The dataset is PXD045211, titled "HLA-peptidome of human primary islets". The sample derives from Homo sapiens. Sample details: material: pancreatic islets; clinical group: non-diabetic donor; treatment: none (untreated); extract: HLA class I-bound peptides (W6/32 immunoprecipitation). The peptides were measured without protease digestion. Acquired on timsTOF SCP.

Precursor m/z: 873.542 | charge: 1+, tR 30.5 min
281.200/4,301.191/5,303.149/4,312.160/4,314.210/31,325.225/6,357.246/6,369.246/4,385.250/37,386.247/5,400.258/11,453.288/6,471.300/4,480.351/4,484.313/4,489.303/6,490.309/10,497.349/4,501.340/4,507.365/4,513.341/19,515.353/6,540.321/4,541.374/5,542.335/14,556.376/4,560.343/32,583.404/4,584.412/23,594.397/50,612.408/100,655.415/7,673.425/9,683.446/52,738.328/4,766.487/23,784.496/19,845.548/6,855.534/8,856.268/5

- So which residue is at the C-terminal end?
  That is alanine (A).

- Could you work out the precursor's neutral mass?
  The value is 872.535 Da, the product of (m/z − 1.00728) and 1.

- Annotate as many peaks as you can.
  314.210 (b3+), 357.246 (a4+), 385.250 (b4+), 386.247 (b4+ isotope), 400.258 (int KVAT), 471.300 (y5-H2O+), 489.303 (y5+), 513.341 (b5+), 542.335 (y6-H2O+), 560.343 (y6+), 584.412 (a6+), 594.397 (b6-H2O+), 612.408 (b6+), 655.415 (y7-H2O+), 673.425 (y7+), 683.446 (b7+), 766.487 (b8-H2O+), 784.496 (b8+), 855.534 (precursor-H2O+)

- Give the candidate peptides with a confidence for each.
    SLIAKVATA (confidence 0.99)

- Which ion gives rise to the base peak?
  mz=612.408; ion=b6+; description=the first 6 residues (SLIAKV), charge 1+

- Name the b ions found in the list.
  b3, b4, b5, b6, b7 and b8.